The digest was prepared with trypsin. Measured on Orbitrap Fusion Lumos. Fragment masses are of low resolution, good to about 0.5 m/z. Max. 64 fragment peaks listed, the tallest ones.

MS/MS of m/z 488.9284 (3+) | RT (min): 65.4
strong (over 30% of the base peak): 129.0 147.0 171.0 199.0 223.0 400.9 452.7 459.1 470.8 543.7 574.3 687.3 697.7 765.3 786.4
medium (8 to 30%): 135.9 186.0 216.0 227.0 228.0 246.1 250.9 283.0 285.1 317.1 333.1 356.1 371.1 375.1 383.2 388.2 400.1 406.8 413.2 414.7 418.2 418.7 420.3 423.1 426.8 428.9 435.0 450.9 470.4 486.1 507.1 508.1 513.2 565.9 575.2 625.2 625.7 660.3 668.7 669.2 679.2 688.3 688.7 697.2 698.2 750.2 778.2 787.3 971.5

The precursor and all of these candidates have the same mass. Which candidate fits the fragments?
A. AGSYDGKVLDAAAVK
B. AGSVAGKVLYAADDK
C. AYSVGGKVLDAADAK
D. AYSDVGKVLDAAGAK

It's A: AGSYDGKVLDAAAVK. b and y ions that find a matching peak: 19 for A, 7 for B, 4 for C and 3 for D.

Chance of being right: 99%
Labelled peaks:
129.0 b2
687.3 y7
697.7 y14(2+)
574.3 y6
786.4 y8
543.7 y11(2+)
147.0 y1
459.1 y5
135.9 immonium Y
625.7 y12(2+)
688.3 y7 13C
575.2 y6 13C
778.2 b8
668.7 y13(2+)
679.2 b7
317.1 y3
971.5 y10
246.1 y2
388.2 y4
371.1 y4-17
216.0 b3
787.3 y8 13C
486.1 y10(2+)